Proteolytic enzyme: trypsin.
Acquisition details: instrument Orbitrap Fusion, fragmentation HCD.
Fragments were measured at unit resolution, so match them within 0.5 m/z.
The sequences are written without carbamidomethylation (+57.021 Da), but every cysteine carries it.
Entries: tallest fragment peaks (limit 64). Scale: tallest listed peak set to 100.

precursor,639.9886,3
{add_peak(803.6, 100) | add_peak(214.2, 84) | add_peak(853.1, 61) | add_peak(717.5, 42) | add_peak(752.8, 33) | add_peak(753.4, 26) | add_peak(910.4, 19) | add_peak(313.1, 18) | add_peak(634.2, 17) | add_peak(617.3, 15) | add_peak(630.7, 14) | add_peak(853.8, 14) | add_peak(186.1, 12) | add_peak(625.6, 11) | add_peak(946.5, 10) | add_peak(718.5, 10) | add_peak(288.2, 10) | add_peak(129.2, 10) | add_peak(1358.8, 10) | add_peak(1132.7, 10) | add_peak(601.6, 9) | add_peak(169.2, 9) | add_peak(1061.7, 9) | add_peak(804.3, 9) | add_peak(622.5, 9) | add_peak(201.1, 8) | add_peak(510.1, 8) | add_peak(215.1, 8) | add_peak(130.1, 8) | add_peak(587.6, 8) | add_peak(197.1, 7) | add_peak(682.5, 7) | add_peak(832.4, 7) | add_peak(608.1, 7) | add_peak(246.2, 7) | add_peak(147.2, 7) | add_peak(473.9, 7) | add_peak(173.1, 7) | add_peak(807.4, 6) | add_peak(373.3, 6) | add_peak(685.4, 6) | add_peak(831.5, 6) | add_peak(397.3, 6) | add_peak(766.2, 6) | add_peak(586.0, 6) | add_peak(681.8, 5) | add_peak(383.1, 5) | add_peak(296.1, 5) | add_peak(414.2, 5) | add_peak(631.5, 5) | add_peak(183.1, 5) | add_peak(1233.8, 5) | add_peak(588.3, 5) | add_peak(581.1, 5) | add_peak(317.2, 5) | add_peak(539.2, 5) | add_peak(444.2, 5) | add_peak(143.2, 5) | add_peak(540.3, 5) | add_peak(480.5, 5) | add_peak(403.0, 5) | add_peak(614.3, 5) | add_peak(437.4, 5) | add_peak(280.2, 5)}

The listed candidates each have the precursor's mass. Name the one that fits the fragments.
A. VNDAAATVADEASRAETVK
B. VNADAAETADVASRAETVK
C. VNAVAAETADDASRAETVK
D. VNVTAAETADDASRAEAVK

D; VNVTAAETADDASRAEAVK. Matched b and y ions: 5 for A, 6 for B, 5 for C and 20 for D.

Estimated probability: 99%
What each peak is: {"y1-H2O": 129.2, "y1": 147.2, "a2": 186.1, "b2-NH3": 197.1, "b2": 214.2, "y2": 246.2, "b3": 313.1, "y3": 317.2, "b4-NH3": 397.3, "b4": 414.2, "y9^2": 473.9, "b13-H2O^2": 614.3, "y12^2": 617.3, "prec-H2O^3": 634.2, "y13^2": 681.8, "b7": 685.4, "y14^2": 717.5, "y15^2": 752.8, "y16^2": 803.6, "y8": 831.5, "y17^2": 853.1, "y18^2": 910.4, "y9": 946.5, "y10": 1061.7, "y11": 1132.7, "y12": 1233.8}